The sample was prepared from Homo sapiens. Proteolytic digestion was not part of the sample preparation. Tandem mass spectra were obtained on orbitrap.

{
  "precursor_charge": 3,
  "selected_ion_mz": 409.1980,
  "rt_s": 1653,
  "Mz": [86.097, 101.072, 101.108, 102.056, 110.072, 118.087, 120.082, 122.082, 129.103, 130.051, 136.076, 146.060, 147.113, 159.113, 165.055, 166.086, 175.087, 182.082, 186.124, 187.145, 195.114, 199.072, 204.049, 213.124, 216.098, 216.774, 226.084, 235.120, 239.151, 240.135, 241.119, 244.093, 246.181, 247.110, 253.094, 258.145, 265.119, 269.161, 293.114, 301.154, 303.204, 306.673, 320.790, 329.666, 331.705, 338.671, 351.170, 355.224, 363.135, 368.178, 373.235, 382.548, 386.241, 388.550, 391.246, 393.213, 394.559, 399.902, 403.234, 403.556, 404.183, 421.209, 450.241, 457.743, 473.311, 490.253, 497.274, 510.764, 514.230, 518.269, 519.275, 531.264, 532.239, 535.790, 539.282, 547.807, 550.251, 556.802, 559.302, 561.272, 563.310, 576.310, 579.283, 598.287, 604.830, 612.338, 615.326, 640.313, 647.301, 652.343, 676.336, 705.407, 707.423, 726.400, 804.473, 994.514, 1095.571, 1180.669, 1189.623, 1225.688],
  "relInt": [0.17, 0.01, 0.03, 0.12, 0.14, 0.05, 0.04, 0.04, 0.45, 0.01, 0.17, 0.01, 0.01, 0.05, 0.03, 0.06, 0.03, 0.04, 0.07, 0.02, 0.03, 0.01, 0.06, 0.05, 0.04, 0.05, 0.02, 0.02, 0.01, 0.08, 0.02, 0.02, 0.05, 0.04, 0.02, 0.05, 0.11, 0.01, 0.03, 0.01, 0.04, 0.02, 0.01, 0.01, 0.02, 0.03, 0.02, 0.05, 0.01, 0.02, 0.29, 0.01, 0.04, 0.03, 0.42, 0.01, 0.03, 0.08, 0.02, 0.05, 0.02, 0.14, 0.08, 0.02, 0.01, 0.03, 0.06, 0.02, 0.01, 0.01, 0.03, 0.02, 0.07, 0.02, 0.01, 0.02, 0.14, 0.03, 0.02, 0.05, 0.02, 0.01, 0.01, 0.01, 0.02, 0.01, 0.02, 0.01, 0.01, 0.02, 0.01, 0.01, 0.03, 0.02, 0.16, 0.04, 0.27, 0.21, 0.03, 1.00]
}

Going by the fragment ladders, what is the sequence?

From precursor m/z 409.1980 and charge 3+, the neutral mass comes to 1224.572 Da.

y series, read from the C-terminus, beginning at water plus a proton (19.018):
y1 118.087: +99.069 = V
y2 246.181: +128.094 = K
y3 303.204: +57.023 = G
y4 450.241: +147.037 = M(+15.99)
y5 579.283: +129.042 = E
y6 676.336: +97.053 = P
The last y ion falls 549.24 short of MH+, which corresponds to a gap, not read here

b ladder as read from the N-terminus, with a proton (1.007) as the base:
b2 258.145: +257.138 = a gap consistent with E + K, or R + T
b3 421.209: +163.064 = Y
b4 550.251: +129.042 = E
b5 647.301: +97.050 = P

Putting the steps together: [257.138]YEPEM(ox)GKV. This is not a full sequence.

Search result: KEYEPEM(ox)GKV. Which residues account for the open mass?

257.138: KE, 257.138 by calculation
Peptide mass: 1224.570 Da (calculated).

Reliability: secure, 99%
Fragment assignments: 101.11 [a1] | 102.06 [immonium E] | 118.09 [y1] | 136.08 [immonium Y] | 240.14 [b2-H2O] | 241.12 [b2-NH3] | 246.18 [y2] | 258.15 [b2] | 303.20 [y3] | 306.67 [y6-CH4SO^2+] | 329.67 [y6-H2O^2+] | 338.67 [y6^2+] | 386.24 [y4-CH4SO] | 393.21 [a3] | 404.18 [b3-NH3] | 421.21 [b3] | 450.24 [y4] | 532.24 [b4-H2O] | 550.25 [b4] | 561.27 [y5-H2O] | 579.28 [y5] | 612.34 [y6-CH4SO] | 647.30 [b5] | 676.34 [y6]